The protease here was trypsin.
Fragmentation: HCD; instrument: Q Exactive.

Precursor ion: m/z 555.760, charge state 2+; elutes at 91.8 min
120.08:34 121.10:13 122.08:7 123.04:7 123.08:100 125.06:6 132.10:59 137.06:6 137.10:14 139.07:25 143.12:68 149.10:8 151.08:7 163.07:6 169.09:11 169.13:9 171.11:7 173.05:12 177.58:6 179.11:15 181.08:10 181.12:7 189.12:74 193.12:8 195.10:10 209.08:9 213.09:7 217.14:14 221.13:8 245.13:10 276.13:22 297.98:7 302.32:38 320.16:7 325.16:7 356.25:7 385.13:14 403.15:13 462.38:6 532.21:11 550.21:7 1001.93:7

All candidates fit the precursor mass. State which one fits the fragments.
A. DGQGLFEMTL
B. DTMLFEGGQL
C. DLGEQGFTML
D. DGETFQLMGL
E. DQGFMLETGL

Option: D; peptide: DGETFQLMGL. The counts of b and y ions that match are 2 for A, 1 for B, 1 for C, 6 for D and 2 for E.

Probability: 0.99
Peak identities: 132.10 [y_1], 189.12 [y_2], 320.16 [y_3], 173.05 [b_2], 403.15 [b_4], 550.21 [b_5], 171.11 [y_2-H2O], 385.13 [b_4-H2O], 532.21 [b_5-H2O], 120.08 [F immonium]